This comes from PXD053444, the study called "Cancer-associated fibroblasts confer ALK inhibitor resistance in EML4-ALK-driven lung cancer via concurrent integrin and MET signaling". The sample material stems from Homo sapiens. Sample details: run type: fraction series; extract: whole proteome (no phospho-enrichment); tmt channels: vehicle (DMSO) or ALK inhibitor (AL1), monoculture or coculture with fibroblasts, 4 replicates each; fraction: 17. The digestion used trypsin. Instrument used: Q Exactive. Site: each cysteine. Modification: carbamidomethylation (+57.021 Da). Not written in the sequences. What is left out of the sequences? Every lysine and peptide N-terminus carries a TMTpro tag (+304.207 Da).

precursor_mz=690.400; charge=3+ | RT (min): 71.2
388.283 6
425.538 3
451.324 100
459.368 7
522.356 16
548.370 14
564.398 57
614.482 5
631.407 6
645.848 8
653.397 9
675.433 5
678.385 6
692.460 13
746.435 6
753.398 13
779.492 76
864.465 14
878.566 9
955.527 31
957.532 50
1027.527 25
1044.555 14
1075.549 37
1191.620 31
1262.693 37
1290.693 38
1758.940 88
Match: SRFWYFVSQLK, 99%
Molecular formula: C88[13C]14H151N19[15N]4O22
Calculated mass: 2068.1755 Da
Intensity explained: 62%
Cleavages seen: 6 of 10
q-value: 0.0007
Organism: Homo sapiens
Precursor neutral mass: 2068.178 Da
Residues whose order the peaks leave open: S1-Y5
Ions assigned: y1 +K at 451.324, y2 +L at 564.398, y3 +Q at 692.460, y4 +S at 779.492, y5 +V at 878.566, b5 at 1044.555, b6 +F at 1191.620, b7 +V at 1290.693, b7^2 at 645.848, b9^2 +SQ at 753.398, y3-NH3 at 675.433, b3-NH3 at 678.385, b4-NH3 at 864.465, b5-NH3 at 1027.527, a7 at 1262.693